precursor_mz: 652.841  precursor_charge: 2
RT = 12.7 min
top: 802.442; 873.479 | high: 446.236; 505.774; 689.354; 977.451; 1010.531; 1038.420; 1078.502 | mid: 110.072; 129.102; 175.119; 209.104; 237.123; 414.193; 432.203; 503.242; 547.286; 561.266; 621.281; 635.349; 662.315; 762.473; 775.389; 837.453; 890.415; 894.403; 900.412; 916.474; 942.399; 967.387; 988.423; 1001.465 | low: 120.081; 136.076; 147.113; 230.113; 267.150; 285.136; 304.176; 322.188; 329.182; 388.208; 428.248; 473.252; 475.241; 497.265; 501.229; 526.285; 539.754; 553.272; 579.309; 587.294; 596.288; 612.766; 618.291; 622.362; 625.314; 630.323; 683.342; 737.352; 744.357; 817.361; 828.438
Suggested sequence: FFHAIKDGVDR
ID confidence: confident, 99%
Alternatives: none
Monoisotopic mass: 1303.6673 Da
Share of listed intensity explained: 54%
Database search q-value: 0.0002
Protein match: Starch synthase, chloroplastic/amyloplastic (PPAR00522_LOCUS4721, A0A7S0USV1)
Residues: 167-177
Observed mass: 1303.667 Da
Stretches of unproven order: V9-D10
Peak annotations: 110.072 Imm-H, 120.081 Imm-F, 175.119 y1, 209.104 internal HA, 267.150 a2, 285.136 internal FH, 322.188 internal HAI, 414.193 b3-H2O, 428.248 internal AIKD, 432.203 b3, 446.236 y4, 497.265 y9-NH3^2, 503.242 b4, 505.774 y9^2, 561.266 y5, 579.309 y10^2, 689.354 y6, 802.442 y7, 873.479 y8, 916.474 b8, 1010.531 y9

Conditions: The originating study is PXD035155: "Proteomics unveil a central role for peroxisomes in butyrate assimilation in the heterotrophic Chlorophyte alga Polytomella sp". Organism(s): Polytomella sp. SAG 198.80. Experimental condition: strain: SAG 198.80; material: cells; medium: HAP medium with acetate (1 gC/L); time: exponential growth phase. Digestion protease: trypsin. Note that the instrument was Q Exactive HF.